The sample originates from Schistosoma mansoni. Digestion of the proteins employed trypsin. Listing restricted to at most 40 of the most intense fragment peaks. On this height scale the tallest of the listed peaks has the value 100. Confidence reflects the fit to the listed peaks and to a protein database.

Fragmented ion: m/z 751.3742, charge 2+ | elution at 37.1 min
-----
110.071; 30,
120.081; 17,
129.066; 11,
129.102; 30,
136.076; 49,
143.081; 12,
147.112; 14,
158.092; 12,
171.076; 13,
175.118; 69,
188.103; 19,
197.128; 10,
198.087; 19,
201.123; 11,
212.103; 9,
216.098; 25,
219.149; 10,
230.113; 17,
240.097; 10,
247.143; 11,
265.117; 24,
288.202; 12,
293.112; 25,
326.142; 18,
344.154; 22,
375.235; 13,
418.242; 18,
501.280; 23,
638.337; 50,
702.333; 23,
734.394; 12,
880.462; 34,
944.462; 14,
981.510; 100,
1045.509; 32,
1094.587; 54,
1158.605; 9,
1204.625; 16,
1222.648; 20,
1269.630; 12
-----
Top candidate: NTQLTELHM[Oxidation]AATR [99%]
Chemical formula: C61H104N20O22S
Mass error: -1.1 ppm
Intensity explained: 65%
Source protein: Putative tropomodulin (G4VJX4)
Location: 230-242
Organism: Schistosoma mansoni
Precursor neutral mass: 1500.734 Da
Stretches of unproven order: N1-T2, E6-L7, H8-M9, A10-T12
Matched peaks: 175.118 (y1), 418.242 (y4), 702.333 (y6), 944.462 (y8), 1045.509 (y9), 1158.605 (y10), 216.098 (b2), 344.154 (b3), 158.092 (y1-NH3), 501.280 (y5-CH4SO), 638.337 (y6-CH4SO), 880.462 (y8-CH4SO), 981.510 (y9-CH4SO), 1094.587 (y10-CH4SO), 1222.648 (y11-CH4SO), 1269.630 (y11-NH3), 198.087 (b2-H2O), 326.142 (b3-H2O), 188.103 (a2), 110.071 (immonium H)